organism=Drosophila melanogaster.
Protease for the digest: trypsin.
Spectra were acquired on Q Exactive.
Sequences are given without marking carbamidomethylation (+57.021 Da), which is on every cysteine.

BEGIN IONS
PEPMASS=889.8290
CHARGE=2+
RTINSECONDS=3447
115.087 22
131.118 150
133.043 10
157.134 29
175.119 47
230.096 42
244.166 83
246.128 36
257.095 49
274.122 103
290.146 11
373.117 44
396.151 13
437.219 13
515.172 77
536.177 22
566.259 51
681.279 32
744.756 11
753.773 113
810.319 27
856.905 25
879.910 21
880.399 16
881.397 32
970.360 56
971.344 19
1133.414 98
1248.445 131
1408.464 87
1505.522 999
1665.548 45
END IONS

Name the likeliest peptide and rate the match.
LCPCDYCEDEFDR (very high, 99%)

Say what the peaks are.
133.043 imm. C(cam); 175.119 y1; 246.128 a2; 274.122 b2; 290.146 y2; 373.117 int(PCD); 437.219 y3; 536.177 int(PCDY); 566.259 y4; 681.279 y5; 744.756 y11-NH3^2; 810.319 y6; 970.360 y7; 1133.414 y8; 1248.445 y9; 1408.464 y10; 1505.522 y11; 1665.548 y12

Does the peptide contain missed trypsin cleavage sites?
It has none.